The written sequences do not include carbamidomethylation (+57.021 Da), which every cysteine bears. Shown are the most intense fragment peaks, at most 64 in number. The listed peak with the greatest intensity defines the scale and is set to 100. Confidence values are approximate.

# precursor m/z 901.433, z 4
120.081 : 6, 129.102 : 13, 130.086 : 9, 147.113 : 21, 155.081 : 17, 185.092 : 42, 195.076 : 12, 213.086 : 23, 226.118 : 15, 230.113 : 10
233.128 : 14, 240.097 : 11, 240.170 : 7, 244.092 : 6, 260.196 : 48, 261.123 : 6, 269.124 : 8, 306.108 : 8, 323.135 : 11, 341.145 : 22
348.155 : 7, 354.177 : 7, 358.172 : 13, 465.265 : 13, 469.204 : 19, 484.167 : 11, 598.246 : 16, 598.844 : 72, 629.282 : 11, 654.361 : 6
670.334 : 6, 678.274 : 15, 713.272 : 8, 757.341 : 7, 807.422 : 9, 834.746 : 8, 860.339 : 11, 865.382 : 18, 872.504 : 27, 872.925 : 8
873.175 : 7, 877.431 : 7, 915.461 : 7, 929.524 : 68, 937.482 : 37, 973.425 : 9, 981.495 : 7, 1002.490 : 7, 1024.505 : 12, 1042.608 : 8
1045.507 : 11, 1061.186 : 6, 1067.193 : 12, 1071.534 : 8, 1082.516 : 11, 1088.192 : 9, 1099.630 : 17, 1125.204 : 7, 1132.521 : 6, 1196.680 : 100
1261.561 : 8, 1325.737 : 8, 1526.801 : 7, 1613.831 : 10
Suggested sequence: DPQQEDFLQGRM[+15.9949]PGNPYSSNEPGIGPLMRDIK [almost certain, 99%]
Formula: C154H240N44O52S2
Theoretical neutral mass: 3601.6930 Da
Share of listed intensity explained: 82%
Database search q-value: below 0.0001
Precursor neutral mass: 3601.703 Da
Annotation:
m/z 1196.680: y11
m/z 598.844: y11^2
m/z 929.524: y8
m/z 260.196: y2
m/z 185.092: a2
m/z 937.482: y17^2
m/z 872.504: y7
m/z 213.086: b2
m/z 341.145: b3
m/z 147.113: y1
m/z 469.204: b4
m/z 865.382: b15^2
m/z 1099.630: y10
m/z 155.081: int PG
m/z 598.246: b5
m/z 678.274: int PYSSNE
m/z 226.118: int PQ
m/z 233.128: int PY-CO
m/z 465.265: y8^2
m/z 129.102: y1-H2O
m/z 195.076: b2-H2O
m/z 323.135: b3-H2O
m/z 1045.507: y28^3
m/z 860.339: b7
m/z 1613.831: y15
m/z 130.086: y1-NH3
m/z 807.422: y15^2
m/z 1088.192: y29^3
m/z 973.425: b8
m/z 269.124: int PGN
m/z 1071.534: y20^2
m/z 834.746: y23^3
m/z 1042.608: y9
m/z 713.272: b6
m/z 877.431: y24^3
m/z 354.177: int PQQ
m/z 348.155: int PYS
m/z 1002.490: y27^3
m/z 1526.801: y14
m/z 244.092: int NE
m/z 120.081: imm(F)
m/z 261.123: int PY
m/z 654.361: y12-H2O^2

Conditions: Protein digestion was performed with trypsin. The instrument was Orbitrap Exploris 480, and the fragmentation method was HCD.